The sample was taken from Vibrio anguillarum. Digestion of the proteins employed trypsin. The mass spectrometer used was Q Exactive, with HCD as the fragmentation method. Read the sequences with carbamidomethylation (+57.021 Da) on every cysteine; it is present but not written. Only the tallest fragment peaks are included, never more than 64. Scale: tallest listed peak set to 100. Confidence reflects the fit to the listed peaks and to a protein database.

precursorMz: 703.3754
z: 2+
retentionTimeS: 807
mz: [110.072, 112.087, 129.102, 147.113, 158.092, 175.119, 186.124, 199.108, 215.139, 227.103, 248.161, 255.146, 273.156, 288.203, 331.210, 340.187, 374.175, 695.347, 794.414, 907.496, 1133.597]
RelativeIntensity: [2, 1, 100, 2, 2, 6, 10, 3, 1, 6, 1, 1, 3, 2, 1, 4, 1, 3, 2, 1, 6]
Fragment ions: 175.119 [y1+ +R]; 695.347 [y6+]; 794.414 [y7+ +V]; 907.496 [y8+ +L]; 1133.597 [y10+ +PE]; 273.156 [b3+ +SGK]; 158.092 [y1-NH3+]; 255.146 [b3-H2O+]; 112.087 [imm(R-NH3)]
Call: SGKPELVGYQATR (probable)
PTMs: none
Chemical formula: C61H100N18O20
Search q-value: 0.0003
Neutral mass: 1404.736 Da